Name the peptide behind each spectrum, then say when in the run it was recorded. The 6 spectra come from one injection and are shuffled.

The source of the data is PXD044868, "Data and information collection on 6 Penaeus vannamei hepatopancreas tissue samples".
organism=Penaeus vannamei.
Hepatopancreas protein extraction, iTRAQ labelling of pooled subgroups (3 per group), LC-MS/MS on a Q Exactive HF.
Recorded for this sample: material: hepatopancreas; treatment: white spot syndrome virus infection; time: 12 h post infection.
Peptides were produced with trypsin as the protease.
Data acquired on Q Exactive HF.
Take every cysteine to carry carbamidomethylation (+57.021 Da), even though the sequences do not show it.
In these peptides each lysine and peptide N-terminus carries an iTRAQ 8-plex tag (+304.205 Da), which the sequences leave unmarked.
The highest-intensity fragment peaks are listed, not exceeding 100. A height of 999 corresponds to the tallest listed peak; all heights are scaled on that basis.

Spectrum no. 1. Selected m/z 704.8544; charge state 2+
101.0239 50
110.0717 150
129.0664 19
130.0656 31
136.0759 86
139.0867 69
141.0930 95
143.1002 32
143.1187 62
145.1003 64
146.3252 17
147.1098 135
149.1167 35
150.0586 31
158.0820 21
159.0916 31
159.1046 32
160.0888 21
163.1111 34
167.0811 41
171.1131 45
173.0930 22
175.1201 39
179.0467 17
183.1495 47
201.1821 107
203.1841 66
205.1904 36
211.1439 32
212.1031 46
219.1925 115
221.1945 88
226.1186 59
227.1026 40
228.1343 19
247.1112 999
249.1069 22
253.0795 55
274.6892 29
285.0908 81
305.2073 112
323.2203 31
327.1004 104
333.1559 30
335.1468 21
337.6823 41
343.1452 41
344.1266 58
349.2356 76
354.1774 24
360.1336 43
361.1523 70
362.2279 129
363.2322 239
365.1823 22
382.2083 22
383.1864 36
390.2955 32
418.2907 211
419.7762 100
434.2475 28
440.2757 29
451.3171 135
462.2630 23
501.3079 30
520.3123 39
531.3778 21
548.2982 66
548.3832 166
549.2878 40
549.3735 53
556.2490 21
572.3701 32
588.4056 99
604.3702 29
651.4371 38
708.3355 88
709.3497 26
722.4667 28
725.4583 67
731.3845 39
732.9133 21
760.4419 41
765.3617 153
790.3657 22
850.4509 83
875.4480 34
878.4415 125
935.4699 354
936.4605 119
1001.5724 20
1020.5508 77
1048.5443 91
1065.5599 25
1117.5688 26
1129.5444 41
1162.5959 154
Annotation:
150.0586: y1+
247.1112: y2+
361.1523: y3+
362.2279: b1+
708.3355: b3+
765.3617: b4+
878.4415: b5+
935.4699: b6+
1048.5443: b7+
1162.5959: b8+
344.1266: y3-NH3+
520.3123: a2+
850.4509: a5+
1020.5508: a7+
228.1343: GLG internal
382.2083: GINP internal
159.0916: immonium W
ID: GWCGLGINPM
Confidence: 99%
Retention time: 52.5 min

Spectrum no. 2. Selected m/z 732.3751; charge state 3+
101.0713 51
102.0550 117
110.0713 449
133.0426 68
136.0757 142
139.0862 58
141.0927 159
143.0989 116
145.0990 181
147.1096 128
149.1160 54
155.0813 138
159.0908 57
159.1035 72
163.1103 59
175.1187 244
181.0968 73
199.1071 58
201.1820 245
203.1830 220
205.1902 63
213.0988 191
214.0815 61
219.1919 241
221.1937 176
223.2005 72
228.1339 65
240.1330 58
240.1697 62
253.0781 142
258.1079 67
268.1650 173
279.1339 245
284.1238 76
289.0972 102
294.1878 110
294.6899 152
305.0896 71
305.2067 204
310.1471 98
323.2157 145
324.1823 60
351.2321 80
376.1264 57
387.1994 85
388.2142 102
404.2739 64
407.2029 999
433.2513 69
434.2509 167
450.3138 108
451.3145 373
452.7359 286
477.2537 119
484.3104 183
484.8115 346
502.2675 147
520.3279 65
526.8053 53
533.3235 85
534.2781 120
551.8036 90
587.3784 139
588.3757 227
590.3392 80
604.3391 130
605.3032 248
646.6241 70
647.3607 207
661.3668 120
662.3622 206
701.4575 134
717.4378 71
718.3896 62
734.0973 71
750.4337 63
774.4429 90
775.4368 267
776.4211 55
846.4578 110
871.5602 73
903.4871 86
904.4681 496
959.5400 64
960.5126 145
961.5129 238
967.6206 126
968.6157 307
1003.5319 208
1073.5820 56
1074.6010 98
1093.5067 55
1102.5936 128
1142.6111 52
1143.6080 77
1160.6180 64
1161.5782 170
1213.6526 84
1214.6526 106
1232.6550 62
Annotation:
213.0988: y2+
310.1471: y3+
407.2029: y4+
605.3032: y6+
718.3896: y7+
846.4578: y9+
1093.5067: y11+
477.2537: b2+
534.2781: b3+
647.3607: b4+
775.4368: b5+
904.4681: b6+
1003.5319: b7+
1102.5936: b8+
1074.6010: a8+
289.0972: CGA internal
305.0896: SCG internal
376.1264: SCGA internal
101.0713: immonium Q
102.0550: immonium E
110.0713: immonium H
133.0426: immonium C(cam)
ID: GDGLQEVVSCGALPTPPHG
Confidence: 99%
Retention time: 43.2 min

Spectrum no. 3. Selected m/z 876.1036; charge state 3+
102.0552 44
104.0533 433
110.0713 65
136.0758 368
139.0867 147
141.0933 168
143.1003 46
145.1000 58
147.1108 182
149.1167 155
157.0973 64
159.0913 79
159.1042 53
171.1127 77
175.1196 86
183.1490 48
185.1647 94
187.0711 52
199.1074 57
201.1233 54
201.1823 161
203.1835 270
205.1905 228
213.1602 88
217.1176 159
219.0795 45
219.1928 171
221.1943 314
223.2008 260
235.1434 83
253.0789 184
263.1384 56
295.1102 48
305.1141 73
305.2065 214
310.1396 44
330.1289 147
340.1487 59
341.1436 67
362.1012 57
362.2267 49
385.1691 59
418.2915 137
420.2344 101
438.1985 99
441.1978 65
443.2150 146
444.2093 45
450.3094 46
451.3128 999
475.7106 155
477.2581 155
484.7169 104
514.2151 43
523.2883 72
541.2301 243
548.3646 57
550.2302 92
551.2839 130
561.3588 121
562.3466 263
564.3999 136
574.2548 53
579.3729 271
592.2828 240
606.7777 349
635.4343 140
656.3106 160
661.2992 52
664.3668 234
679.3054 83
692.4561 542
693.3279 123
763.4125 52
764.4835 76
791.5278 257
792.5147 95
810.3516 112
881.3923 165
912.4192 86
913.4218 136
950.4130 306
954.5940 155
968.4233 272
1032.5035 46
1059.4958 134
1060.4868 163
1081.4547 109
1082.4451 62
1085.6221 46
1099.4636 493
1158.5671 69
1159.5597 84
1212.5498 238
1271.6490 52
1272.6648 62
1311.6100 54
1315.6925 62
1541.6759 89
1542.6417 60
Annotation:
451.3128: y1+
579.3729: y2+
692.4561: y3+
791.5278: y4+
954.5940: y5+
1085.6221: y6+
1315.6925: y8+
362.2267: b1+
477.2581: b2+
592.2828: b3+
679.3054: b4+
810.3516: b5+
881.3923: b6+
968.4233: b7+
1099.4636: b8+
1212.5498: b9+
1311.6100: b10+
1541.6759: b12+
561.3588: y2-H2O+
562.3466: y2-NH3+
661.2992: b4-H2O+
950.4130: b7-H2O+
1081.4547: b8-H2O+
1082.4451: b8-NH3+
185.1647: LV-CO internal
213.1602: LV internal
219.0795: SM internal
235.1434: YV-CO internal
263.1384: YV internal
295.1102: MY internal
330.1289: VDD internal
362.1012: DDM internal
104.0533: immonium M
136.0758: immonium Y
ID: GDN[Deamidated]SMASMLVDDMYVLQK
Confidence: 99%
Retention time: 55.5 min

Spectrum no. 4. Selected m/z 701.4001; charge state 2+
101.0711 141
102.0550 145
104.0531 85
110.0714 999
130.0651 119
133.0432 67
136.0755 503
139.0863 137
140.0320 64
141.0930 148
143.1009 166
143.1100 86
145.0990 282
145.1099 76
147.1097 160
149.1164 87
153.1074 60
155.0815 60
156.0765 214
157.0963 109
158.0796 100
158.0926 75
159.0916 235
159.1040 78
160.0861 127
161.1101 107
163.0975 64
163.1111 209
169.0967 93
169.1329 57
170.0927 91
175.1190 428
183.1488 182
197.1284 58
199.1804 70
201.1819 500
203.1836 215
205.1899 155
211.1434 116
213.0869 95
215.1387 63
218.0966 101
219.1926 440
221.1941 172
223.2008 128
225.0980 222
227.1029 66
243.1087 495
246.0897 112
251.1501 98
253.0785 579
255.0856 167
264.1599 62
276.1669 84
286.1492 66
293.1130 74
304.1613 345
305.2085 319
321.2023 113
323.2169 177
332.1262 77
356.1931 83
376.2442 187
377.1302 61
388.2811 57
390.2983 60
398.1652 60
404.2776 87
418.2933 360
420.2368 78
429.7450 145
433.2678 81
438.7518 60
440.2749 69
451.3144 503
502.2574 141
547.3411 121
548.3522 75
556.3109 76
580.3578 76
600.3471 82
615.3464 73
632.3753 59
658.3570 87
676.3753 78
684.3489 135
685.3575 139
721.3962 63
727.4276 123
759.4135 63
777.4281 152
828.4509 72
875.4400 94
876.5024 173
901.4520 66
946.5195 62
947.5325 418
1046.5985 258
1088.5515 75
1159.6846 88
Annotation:
243.1087: y2+
356.1931: y3+
418.2933: b1+
547.3411: b2+
676.3753: b3+
777.4281: b4+
876.5024: b5+
947.5325: b6+
1046.5985: b7+
1159.6846: b8+
225.0980: y2-H2O+
759.4135: b4-H2O+
390.2983: a1+
102.0550: immonium E
110.0714: immonium H
ID: LEETVAVIHS
Confidence: 99%
Retention time: 43.8 min

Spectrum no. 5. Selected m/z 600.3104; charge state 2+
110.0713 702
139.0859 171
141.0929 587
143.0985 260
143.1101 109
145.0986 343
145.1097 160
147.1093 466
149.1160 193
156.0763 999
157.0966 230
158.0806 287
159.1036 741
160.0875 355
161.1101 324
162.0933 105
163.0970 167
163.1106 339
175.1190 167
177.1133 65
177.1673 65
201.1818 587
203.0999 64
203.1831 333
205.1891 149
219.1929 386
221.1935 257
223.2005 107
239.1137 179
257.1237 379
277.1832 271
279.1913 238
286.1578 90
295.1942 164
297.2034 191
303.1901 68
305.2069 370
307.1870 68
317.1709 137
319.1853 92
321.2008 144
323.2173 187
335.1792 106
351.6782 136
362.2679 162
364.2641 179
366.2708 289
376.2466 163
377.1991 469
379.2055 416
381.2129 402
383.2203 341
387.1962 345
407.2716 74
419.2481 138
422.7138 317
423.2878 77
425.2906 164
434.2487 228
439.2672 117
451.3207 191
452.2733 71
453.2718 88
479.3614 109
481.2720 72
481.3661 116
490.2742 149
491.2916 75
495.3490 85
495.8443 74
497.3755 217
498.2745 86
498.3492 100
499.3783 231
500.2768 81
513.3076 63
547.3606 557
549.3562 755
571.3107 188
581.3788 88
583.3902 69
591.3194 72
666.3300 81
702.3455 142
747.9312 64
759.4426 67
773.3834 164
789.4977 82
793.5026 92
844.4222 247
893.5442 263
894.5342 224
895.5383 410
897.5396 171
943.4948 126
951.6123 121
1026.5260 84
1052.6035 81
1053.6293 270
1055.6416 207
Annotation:
156.0763: y1+
257.1237: y2+
498.2745: y5+
434.2487: b1+
571.3107: b2+
702.3455: b3+
773.3834: b4+
387.1962: b4++
844.4222: b5+
422.7138: b5++
943.4948: b6+
239.1137: y2-H2O+
1026.5260: b7-H2O+
110.0713: immonium H
ID: EHMAAVTH
Confidence: 99%
Retention time: 17.7 min

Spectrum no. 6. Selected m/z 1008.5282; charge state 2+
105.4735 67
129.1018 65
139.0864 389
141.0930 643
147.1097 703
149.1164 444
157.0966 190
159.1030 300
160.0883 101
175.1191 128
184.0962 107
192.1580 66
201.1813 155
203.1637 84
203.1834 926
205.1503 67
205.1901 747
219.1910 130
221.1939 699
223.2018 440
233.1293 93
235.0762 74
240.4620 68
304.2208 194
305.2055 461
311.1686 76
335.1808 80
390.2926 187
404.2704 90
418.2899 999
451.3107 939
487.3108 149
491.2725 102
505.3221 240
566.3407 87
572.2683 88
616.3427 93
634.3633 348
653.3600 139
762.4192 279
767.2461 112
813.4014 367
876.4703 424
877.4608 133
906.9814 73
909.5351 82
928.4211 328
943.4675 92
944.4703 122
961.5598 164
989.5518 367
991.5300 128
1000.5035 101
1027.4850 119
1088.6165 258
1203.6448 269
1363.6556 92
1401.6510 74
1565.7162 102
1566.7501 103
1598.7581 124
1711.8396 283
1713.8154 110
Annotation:
451.3107: y1+
566.3407: y2+
653.3600: y3+
813.4014: y4+
928.4211: y5+
1027.4850: y6+
1598.7581: y11+
418.2899: b1+
505.3221: b2+
634.3633: b3+
762.4192: b4+
876.4703: b5+
989.5518: b6+
1088.6165: b7+
1203.6448: b8+
1363.6556: b9+
1565.7162: b11+
487.3108: b2-H2O+
616.3427: b3-H2O+
390.2926: a1+
ID: LSEQNLVDCSDK
Confidence: 99%
Retention time: 33.9 min